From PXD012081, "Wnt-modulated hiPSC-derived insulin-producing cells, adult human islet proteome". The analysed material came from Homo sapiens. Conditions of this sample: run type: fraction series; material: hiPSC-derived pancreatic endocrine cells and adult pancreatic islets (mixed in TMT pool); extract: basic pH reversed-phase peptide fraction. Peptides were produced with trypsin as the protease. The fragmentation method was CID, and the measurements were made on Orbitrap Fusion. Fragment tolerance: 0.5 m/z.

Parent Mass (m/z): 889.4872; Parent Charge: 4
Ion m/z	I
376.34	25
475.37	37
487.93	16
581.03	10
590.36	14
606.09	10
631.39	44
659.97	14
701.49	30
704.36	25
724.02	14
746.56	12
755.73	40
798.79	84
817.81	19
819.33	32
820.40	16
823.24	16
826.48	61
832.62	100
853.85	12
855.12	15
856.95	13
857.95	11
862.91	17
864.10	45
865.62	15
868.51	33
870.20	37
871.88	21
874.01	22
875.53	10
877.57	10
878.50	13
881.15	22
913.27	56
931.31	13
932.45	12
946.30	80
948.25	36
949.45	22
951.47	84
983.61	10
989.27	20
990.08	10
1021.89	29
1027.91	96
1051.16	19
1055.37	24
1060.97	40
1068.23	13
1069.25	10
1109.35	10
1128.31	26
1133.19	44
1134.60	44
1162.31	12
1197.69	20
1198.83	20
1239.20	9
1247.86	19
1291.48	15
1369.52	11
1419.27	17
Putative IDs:
- [+229.1629]-K[+229.1629]NIC[+57.0215]WGTQSK[+229.1629]PLYETIEDNDVK[+229.1629], 0.99
Mods: a TMT 6/10/11-plex tag on the N-terminus, a TMT 6/10/11-plex tag on K1, carbamidomethylation on C4, a TMT 6/10/11-plex tag on K10 and a TMT 6/10/11-plex tag on K22; Theoretical neutral mass: 3553.9262 Da; Explained intensity: 56%; Bond coverage: 16 of 21; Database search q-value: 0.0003; Taxon: Homo sapiens; Residues the ladder does not order: K1-N2, I3-C4, G6-T7, S9-K10, P11-L12
Peaks accounted for:
832.62  y12²⁺ or b15³⁺
1027.91  b20³⁺
951.47  b18³⁺
798.79  b14³⁺
946.30  b10²⁺
913.27  b17³⁺
755.73  b13³⁺
1060.97  b21³⁺
475.37  y2
870.20  b16³⁺
948.25  y6
819.33  y5
701.49  b2
376.34  y1
704.36  y4
1055.37  y14²⁺
1051.16  b12²⁺
1247.86  b15²⁺
487.93  b4²⁺
820.40  y5 iso1
1291.48  y18²⁺ or y9
590.36  y3
724.02  b8²⁺
659.97  b7²⁺
746.56  y15³⁺
581.03  b5²⁺